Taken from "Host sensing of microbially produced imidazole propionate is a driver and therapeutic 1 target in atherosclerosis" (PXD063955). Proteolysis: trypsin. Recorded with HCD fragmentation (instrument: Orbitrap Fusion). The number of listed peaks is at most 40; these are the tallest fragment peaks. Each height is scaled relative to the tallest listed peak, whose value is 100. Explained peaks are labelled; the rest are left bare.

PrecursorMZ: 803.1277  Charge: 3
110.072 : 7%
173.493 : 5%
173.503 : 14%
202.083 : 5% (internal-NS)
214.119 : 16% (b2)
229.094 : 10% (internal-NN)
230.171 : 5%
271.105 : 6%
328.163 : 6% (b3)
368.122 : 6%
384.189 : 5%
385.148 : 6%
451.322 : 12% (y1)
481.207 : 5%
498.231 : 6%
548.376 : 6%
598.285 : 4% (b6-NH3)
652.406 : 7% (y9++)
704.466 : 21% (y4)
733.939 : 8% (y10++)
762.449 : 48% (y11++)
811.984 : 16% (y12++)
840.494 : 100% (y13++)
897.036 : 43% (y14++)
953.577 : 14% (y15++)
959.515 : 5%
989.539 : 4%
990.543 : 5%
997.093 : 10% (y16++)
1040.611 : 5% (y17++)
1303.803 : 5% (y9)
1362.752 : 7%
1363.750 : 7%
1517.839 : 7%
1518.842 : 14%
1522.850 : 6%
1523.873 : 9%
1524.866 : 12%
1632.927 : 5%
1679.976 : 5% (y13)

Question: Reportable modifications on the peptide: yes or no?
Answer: Yes, modified as follows: a TMTpro tag on K20.

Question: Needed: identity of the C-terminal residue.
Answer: Lysine, written K.

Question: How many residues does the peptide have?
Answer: A total of 20 residues.

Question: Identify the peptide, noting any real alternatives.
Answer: VNNSSLIGVGYTQTLRPGVK[TMTpro] [near certain]

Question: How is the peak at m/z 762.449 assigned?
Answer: The ion y11++ gives the peak at m/z 762.449; it corresponds to the last 11 residues (GYTQTLRPGVK), charge 2+.

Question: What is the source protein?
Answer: Non-selective voltage-gated ion channel VDAC2 (Vdac2, Q60930), residues 249 to 268.

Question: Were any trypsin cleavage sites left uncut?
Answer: Missed sites: 0.